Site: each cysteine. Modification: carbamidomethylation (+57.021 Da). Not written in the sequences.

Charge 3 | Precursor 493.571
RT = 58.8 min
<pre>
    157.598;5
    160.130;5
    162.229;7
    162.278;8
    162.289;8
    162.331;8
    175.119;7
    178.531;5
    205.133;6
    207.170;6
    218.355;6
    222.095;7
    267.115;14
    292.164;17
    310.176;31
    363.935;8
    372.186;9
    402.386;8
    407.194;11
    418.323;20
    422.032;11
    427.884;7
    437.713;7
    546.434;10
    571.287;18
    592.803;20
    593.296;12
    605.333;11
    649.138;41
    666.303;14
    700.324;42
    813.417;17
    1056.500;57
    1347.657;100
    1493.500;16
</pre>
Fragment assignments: a2 at 267.12 | y2-H2O at 292.16 | y2 at 310.18 | int KDQ at 372.19 | int YKD at 407.19 | y4 at 571.29 | y9 2+ at 592.80 | y5 at 700.32 | y6 at 813.42 | y8 at 1056.50 | y10 at 1347.66
Peptide: MYKDQIENFYK [0.99]
Mods: none | Share of listed intensity explained: 58%

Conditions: This one is from Carassius carassius. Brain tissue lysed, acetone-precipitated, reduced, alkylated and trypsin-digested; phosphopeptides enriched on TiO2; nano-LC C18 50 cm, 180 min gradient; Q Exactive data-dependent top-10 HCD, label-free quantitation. Experimental condition: material: brain; extract: phosphopeptides (TiO2 enrichment). Digest: trypsin. Recorded on Q Exactive.